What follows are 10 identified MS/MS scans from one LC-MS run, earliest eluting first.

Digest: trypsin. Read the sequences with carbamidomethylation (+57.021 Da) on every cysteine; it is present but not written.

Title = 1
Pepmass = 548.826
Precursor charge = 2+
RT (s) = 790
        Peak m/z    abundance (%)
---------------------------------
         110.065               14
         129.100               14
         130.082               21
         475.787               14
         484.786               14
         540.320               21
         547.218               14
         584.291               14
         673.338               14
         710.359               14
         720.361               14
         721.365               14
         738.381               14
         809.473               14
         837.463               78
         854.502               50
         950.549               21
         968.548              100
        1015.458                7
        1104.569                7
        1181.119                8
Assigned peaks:
y8	854.50
y9 +N	968.55
y9(2+)	484.79
b7	738.38
b8 +V	837.46
b9 +L	950.55
b9(2+)	475.79
y1-18	129.10
y1-17	130.08
b6-17	584.29
b7-18	720.36
b7-17	721.37
a8	809.47
prec-17(2+)	540.32
Peptide matches: {"KNSASLHVLK": "near certain"}
Formula: C48H85N15O14
Theoretical neutral mass: 1095.6400 Da
Precursor neutral mass: 1095.637 Da

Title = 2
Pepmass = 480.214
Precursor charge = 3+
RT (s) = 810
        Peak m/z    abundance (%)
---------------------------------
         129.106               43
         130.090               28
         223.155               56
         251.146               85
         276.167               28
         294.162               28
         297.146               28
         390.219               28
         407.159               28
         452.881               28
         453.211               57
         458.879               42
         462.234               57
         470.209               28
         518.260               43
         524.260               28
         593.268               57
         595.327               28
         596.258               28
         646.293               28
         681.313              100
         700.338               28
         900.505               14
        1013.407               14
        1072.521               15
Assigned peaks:
y4	518.26
y5 +Y	681.31
b2 +HI	251.15
b4 +DS	453.21
b5 +A	524.26
y1-18	129.11
y1-17	130.09
b6-18	593.27
b6-18(2+)	297.15
a2	223.16
prec-64(3+)	458.88
Peptide matches: {"HIDSASM(+15.99)YQNEK": "very likely"}
Formula: C59H91N17O23S
Theoretical neutral mass: 1437.6194 Da
Precursor neutral mass: 1437.620 Da

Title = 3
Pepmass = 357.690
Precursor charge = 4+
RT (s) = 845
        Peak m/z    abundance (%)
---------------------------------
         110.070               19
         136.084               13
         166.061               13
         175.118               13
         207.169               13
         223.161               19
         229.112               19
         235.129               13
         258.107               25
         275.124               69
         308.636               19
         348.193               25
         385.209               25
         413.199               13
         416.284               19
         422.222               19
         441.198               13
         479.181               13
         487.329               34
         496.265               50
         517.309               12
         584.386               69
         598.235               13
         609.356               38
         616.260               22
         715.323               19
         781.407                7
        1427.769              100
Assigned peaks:
y3 +LRK	416.28
y4 +A	487.33
y5 +P	584.39
y10(3+)	385.21
b2 +HH	275.12
b5 +PED	616.26
b5(2+)	308.64
b6 +V	715.32
b5-18	598.24
internal PEDV	441.20
internal HPED	479.18
imm. H	110.07
Peptide matches: {"HHPEDVEPALRK": "near certain"}
Formula: C62H98N20O19
Theoretical neutral mass: 1426.7317 Da
Precursor neutral mass: 1426.731 Da

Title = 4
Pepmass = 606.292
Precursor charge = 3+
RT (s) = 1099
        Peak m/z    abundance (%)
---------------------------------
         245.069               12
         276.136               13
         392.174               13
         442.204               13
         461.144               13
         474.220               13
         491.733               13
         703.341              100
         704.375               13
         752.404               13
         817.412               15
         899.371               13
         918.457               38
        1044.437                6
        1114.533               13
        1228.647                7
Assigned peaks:
y6	703.34
y7 +N	817.41
y8 +T	918.46
y11 +NPV	1228.65
b4	461.14
b10	1114.53
b7-17(2+)	392.17
b9-18(2+)	491.73
Peptide matches: {"TDEDKNPVTNPTTQEK": "very likely"}
Formula: C74H121N21O32
Theoretical neutral mass: 1815.8487 Da
Precursor neutral mass: 1815.854 Da

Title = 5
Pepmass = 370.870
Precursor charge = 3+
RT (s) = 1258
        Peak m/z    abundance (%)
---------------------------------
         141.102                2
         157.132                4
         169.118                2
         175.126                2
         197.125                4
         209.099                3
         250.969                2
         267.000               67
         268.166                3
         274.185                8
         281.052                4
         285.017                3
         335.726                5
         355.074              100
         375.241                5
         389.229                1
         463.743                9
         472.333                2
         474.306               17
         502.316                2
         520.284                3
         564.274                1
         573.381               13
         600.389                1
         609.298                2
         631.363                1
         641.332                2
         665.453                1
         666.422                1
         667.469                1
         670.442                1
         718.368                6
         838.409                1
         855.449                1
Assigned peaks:
y1 +R	175.13
y2 +V	274.19
y3 +D	389.23
y4 +L	502.32
y5 +E	631.36
y6 +S	718.37
y7 +H	855.45
y8(2+) +A	463.74
y9(2+) +L	520.28
b4(2+)	197.13
b6 +SE	609.30
y7-17	838.41
a2	157.13
Peptide matches: {"ALAHSELDVR": "very likely"}
Formula: C47H79N15O16
Theoretical neutral mass: 1109.5829 Da
Precursor neutral mass: 1109.588 Da

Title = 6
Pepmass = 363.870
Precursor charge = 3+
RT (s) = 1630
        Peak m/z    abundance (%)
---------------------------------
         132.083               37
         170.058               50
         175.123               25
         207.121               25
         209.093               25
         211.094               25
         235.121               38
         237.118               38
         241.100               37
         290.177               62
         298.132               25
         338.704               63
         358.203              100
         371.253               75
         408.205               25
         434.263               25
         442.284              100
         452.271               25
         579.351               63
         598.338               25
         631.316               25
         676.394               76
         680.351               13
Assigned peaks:
y1 +R	175.12
y3 +PV	371.25
y4 +A	442.28
y5 +H	579.35
y5(2+)	290.18
y6 +P	676.39
y6(2+)	338.70
y9(2+) +AGV	452.27
prec-17(3+)	358.20
internal PH	235.12
Peptide matches: {"WAGVPHAPVR": "near certain"}
Formula: C51H76N16O11
Theoretical neutral mass: 1088.5879 Da
Precursor neutral mass: 1088.588 Da

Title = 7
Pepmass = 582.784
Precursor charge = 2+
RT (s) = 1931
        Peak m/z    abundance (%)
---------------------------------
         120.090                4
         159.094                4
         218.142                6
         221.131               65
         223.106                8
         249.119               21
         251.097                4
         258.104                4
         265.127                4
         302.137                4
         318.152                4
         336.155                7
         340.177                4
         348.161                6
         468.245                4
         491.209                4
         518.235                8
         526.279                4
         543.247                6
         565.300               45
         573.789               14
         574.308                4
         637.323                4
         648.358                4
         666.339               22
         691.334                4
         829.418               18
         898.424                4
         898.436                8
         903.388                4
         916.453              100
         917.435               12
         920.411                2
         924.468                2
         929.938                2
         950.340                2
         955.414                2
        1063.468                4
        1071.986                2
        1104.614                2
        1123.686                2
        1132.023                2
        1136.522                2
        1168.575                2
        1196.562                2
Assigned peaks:
y2 +AK	218.14
y4 +SY	468.25
y5 +P	565.30
y6 +T	666.34
y7 +Y	829.42
y8 +S	916.45
y9 +F	1063.47
b2 +TF	249.12
b3 +S	336.16
y6-18	648.36
y8-18	898.44
b3-18	318.15
a2	221.13
prec-18(2+)	573.79
Peptide matches: {"TFSYTPSYAK": "near certain"}
Formula: C55H77N11O17
Theoretical neutral mass: 1163.5499 Da
Precursor neutral mass: 1163.553 Da

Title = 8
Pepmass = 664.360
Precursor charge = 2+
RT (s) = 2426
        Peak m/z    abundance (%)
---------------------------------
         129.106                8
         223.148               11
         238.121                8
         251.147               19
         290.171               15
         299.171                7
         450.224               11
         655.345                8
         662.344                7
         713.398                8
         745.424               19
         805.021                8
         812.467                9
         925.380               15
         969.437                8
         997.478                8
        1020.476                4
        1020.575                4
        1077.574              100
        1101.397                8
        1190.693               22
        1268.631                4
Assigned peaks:
y7	745.42
y9 +FQ	1020.58
y10 +G	1077.57
y11 +L	1190.69
b2 +HL	251.15
b3-18	290.17
a2	223.15
prec-18(2+)	655.35
Peptide matches: {"HLGFQSAVEALR": "very likely"}
Formula: C59H94N18O17
Theoretical neutral mass: 1326.7044 Da
Precursor neutral mass: 1326.705 Da

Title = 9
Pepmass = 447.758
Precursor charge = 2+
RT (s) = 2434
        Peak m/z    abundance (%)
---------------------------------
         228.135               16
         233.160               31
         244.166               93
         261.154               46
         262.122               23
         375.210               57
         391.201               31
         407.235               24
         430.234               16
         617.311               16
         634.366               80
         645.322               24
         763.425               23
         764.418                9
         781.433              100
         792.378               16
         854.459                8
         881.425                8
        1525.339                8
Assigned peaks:
y2 +PK	244.17
y3 +Y	407.24
y5 +NL	634.37
y6 +F	781.43
y6(2+)	391.20
b2 +IF	261.15
b3 +N	375.21
y5-17	617.31
y6-17	764.42
a2	233.16
internal NL	228.14
internal FN	262.12
Peptide matches: {"IFNLYPK": "near certain"}
Formula: C45H67N9O10
Theoretical neutral mass: 893.5011 Da
Precursor neutral mass: 893.501 Da

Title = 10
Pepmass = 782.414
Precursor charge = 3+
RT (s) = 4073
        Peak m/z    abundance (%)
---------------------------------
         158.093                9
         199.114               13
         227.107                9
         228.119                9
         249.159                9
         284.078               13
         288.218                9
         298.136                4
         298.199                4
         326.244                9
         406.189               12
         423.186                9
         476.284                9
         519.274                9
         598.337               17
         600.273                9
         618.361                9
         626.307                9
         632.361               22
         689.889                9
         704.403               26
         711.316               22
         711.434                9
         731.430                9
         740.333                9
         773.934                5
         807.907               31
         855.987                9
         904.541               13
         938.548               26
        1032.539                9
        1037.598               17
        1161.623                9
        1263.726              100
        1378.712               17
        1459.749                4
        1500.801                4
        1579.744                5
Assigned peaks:
y4	476.28
y6 +LD	704.40
y8 +SL	904.54
y9 +Q	1032.54
y10 +E	1161.62
y15(2+)	807.91
b4	519.27
b5 +L	632.36
b6 +V	731.43
y1-17	158.09
Peptide matches: {"IIEYLVPDSGPEQSLLDTSLR": "very likely"}
Formula: C104H169N25O36
Theoretical neutral mass: 2344.2162 Da
Precursor neutral mass: 2344.220 Da
Probable co-eluting peptide: NADPEVNLLFYLR/2 at m/z 782.41, with y4 598.34, b7 740.33, y7 938.55, y10 1263.73